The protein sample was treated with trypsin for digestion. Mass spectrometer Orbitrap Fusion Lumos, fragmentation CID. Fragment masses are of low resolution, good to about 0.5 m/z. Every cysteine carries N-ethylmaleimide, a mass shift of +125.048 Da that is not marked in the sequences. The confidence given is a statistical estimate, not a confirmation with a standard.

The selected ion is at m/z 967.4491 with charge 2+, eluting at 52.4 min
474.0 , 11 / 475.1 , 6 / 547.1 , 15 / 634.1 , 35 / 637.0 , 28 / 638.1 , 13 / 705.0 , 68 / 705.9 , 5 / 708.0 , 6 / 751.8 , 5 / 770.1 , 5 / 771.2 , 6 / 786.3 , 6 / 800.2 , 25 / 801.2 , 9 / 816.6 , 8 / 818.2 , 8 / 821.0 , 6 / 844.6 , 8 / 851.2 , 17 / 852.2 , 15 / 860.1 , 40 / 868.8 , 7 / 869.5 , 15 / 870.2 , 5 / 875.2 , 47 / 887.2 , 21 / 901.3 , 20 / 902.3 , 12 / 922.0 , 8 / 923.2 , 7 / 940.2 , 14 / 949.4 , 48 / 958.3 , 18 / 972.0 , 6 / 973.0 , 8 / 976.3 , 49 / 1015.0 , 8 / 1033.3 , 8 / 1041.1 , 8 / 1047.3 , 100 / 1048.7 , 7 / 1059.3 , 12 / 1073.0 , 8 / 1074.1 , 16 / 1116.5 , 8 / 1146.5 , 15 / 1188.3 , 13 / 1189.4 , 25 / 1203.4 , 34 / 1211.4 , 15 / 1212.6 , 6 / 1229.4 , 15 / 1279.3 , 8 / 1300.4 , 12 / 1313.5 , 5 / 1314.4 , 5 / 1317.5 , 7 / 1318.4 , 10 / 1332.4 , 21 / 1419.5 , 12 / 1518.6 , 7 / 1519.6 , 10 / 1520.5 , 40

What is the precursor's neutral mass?
Neutral mass: 1932.884 Da; formula: (m/z − 1.00728) × 2.

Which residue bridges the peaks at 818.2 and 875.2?
They sit 57.0 apart, and that matches glycine (G) (residue mass 57.0).

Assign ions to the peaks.
547.1 [y4] | 634.1 [y5] | 705.0 [y6] | 705.9 [y6 M+1] | 770.1 [b8-H2O] | 771.2 [b8-NH3] | 800.2 [y7-H2O] | 818.2 [y7] | 860.1 [y17^2] | 875.2 [y8] | 887.2 [b9] | 940.2 [b10-H2O] | 976.3 [y9] | 1047.3 [y10] | 1059.3 [b11] | 1116.5 [b12] | 1146.5 [y11] | 1203.4 [y12] | 1211.4 [b13-H2O] | 1212.6 [b13-H2O M+1] | 1229.4 [b13] | 1300.4 [b14] | 1314.4 [y13-H2O] | 1332.4 [y13] | 1518.6 [y15]

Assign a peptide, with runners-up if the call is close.
TLSNGEEGVATGIASCSGR
P(correct): 99%
Next best: none found

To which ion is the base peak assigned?
The peak at m/z 1047.3 belongs to y10, i.e. the last 10 residues (ATGIASCSGR), charge 1+.